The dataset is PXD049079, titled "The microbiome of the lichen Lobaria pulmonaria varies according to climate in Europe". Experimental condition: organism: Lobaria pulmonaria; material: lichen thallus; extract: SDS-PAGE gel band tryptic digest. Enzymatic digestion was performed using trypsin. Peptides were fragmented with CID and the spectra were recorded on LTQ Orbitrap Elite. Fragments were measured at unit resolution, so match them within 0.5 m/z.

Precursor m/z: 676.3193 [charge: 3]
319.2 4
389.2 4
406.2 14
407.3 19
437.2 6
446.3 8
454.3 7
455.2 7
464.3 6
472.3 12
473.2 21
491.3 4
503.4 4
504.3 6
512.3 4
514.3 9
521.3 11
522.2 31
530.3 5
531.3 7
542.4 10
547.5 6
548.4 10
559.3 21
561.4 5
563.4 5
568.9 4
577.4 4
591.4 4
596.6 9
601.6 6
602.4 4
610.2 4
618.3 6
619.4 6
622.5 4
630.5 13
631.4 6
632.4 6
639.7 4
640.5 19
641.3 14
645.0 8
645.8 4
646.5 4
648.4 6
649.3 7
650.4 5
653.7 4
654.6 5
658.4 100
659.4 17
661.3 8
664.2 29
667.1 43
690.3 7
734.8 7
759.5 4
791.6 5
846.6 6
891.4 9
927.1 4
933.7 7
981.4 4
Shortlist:
1) MVSNEYEQLSSEALEAAR	fairly confident
Elemental formula: C84H135N23O33S | Calculated monoisotopic mass: 2025.9313 Da | Precursor mass error: +2.3 ppm | Share of listed intensity explained: 13% | Precursor neutral mass: 2025.936 Da | Termini: one end was not made by the enzyme
Peak identities: 446.3 = y4, 542.4 = y5-17, 559.3 = y5, 561.4 = b5, 630.5 = y6, 631.4 = y6 isotope, 759.5 = y7, 891.4 = b16^2, 933.7 = y9, 981.4 = b8